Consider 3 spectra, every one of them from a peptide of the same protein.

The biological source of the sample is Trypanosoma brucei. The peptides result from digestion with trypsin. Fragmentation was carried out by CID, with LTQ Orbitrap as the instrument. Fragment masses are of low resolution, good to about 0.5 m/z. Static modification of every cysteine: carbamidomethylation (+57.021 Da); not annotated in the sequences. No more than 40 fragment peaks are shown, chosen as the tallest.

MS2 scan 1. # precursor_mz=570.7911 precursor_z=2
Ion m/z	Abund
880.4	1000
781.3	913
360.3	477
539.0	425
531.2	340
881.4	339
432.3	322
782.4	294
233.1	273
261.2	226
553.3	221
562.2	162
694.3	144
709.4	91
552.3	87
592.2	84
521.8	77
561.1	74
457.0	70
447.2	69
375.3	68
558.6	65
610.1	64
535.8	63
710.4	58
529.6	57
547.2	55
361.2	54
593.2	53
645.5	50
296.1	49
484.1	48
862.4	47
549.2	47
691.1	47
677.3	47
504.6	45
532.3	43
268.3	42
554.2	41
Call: M[Oxidation]IVSYVGNNK
ID confidence: 99%
Other contenders: none close
Fragment ions:
233.1 a(2)
261.2 y(2) or b(2)
360.3 b(3)
361.2 b(3) 13C
375.3 y(3)
432.3 y(4)
447.2 b(4)
531.2 y(5)
532.3 y(5) 13C
592.2 b(5)-H2O
677.3 y(6)-NH3
694.3 y(6)
709.4 b(6)
781.3 y(7)
782.4 y(7) 13C
880.4 y(8)
881.4 y(8) 13C

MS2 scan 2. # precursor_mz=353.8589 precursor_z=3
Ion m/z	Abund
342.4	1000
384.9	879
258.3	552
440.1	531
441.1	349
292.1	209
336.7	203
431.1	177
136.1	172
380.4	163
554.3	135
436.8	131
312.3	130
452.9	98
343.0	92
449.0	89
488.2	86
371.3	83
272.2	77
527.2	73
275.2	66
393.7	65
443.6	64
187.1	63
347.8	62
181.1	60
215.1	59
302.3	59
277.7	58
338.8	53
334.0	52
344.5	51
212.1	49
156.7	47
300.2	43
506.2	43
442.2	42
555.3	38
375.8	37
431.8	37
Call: YQTLIEHR
ID confidence: 99%
Other contenders: none close
Fragment ions:
136.1 imm(Y)
277.7 y(4)++
292.1 b(2)
312.3 y(2)
384.9 y(6)++
449.0 y(7)++
488.2 b(4)-H2O
506.2 b(4)
554.3 y(4)
555.3 y(4) 13C

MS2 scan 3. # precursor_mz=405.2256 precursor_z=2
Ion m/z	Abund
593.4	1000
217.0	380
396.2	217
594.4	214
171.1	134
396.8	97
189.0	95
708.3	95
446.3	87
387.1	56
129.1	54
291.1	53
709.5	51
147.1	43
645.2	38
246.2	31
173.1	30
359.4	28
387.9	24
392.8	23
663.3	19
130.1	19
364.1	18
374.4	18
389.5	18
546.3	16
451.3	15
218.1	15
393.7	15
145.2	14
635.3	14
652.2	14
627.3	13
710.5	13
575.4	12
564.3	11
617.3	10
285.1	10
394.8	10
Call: TDFSIVK
ID confidence: 99%
Other contenders: none close
Fragment ions:
129.1 y(1)-H2O
147.1 y(1)
189.0 a(2)
217.0 b(2)
246.2 y(2)
359.4 y(3)
396.2 p-H2O++
446.3 y(4)
593.4 y(5)
594.4 y(5) 13C
645.2 b(6)-H2O
708.3 y(6)
709.5 y(6) 13C

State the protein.
Succinyl-CoA:3-ketoacid-coenzyme A transferase (Tb11.02.0290, Q386P1).

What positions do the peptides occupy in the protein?
MIVSYVGNNK (83-92), TDFSIVK (177-183), YQTLIEHR (247-254).

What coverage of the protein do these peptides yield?
Coverage = 25/493 residues = 5%.